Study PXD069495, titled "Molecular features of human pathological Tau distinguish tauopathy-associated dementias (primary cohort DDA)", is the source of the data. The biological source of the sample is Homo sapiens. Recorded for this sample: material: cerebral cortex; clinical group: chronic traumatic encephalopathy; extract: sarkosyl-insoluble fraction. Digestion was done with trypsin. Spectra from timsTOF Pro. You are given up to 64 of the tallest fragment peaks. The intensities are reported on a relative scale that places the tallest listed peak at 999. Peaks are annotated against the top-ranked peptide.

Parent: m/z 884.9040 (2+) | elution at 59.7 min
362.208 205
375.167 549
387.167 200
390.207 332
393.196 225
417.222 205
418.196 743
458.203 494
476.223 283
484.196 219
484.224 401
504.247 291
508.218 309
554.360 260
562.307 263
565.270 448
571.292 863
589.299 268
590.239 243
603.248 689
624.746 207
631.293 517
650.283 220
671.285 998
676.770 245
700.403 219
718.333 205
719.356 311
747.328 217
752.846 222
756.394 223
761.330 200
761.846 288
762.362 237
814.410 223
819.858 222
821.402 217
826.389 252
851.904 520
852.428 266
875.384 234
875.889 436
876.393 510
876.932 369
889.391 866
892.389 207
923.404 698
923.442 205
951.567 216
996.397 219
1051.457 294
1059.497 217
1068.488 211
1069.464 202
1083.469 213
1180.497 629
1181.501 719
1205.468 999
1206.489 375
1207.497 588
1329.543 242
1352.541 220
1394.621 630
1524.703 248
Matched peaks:
y3 +C(pam)YK: 484.22
y4 +F: 631.29
y6 +YE: 923.40
y7 +Q: 1051.46
y8 +E: 1180.50
y10 +TL: 1394.62
y11 2+ +Q: 761.85
b3 +M(ox)VQ: 375.17
b4 +T: 476.22
b5 +L: 589.30
b6 +E: 718.33
y11-H2O 2+: 752.85
b4-H2O: 458.20
b5-H2O: 571.29
parent-H2O 2+: 875.89
parent-NH3 2+: 876.39
y8 isotope: 1181.50
Ranking:
1. M(ox)VQTLEQYEFC(pam)YK: 0.99
Elemental formula: C79H117N17O25S2
Monoisotopic mass: 1767.7848 Da
Mass error: +4.9 ppm
Matched intensity: 34%
Neutral mass: 1767.793 Da
Order not fixed by the main ion series: M1-V2, Y8-E9, C11-K13